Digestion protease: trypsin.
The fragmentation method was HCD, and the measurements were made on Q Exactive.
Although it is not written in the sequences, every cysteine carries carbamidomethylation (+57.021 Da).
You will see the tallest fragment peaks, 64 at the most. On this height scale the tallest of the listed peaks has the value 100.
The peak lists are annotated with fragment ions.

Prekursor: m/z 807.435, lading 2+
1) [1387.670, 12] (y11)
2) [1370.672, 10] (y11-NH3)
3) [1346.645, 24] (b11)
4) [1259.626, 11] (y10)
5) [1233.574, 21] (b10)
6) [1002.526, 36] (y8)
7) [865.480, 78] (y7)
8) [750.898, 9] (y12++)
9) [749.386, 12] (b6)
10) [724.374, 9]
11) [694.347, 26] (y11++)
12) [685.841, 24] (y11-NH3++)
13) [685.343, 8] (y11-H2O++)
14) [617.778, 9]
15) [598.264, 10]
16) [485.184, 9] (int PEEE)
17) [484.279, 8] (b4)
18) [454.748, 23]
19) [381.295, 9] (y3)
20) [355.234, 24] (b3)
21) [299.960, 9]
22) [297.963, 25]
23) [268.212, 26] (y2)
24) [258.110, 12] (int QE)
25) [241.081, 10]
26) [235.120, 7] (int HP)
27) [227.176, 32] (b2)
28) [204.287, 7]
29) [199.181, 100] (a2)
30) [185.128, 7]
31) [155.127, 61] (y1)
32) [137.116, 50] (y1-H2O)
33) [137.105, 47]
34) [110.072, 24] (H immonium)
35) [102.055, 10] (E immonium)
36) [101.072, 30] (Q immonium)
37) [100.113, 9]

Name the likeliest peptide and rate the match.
{"LIQEQHPEEELIK[Label:13C(6)15N(2)]": 0.99}